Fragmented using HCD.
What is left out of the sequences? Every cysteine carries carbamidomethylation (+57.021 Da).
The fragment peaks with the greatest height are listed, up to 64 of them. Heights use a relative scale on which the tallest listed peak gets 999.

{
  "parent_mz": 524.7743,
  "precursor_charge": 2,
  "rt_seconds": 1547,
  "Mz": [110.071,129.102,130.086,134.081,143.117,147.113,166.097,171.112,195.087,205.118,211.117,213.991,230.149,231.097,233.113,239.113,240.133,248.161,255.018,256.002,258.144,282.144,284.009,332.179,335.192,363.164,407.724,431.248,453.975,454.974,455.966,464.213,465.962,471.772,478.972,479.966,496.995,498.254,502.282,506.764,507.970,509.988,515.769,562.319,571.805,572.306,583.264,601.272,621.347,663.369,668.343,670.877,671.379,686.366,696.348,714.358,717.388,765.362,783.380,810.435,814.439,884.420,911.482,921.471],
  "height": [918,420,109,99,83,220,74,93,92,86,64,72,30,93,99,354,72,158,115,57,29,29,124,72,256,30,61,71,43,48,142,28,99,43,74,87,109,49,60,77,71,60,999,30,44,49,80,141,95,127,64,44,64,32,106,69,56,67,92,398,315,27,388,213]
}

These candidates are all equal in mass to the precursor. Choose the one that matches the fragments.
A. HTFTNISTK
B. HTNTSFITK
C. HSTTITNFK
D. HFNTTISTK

A: HTFTNISTK.

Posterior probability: 99%
Explained peaks: 147.113 [y1] | 248.161 [y2] | 335.192 [y3] | 562.319 [y5] | 663.369 [y6] | 810.435 [y7] | 911.482 [y8] | 239.113 [b2] | 601.272 [b5] | 714.358 [b6] | 129.102 [y1-H2O] | 130.086 [y1-NH3] | 230.149 [y2-H2O] | 431.248 [y4-NH3] | 583.264 [b5-H2O] | 696.348 [b6-H2O] | 783.380 [b7-H2O] | 884.420 [b8-H2O] | 211.117 [a2] | 686.366 [a6] | 515.769 [precursor-H2O(2+)] | 363.164 [int FTN] | 464.213 [int TFTN] | 110.071 [Imm-H]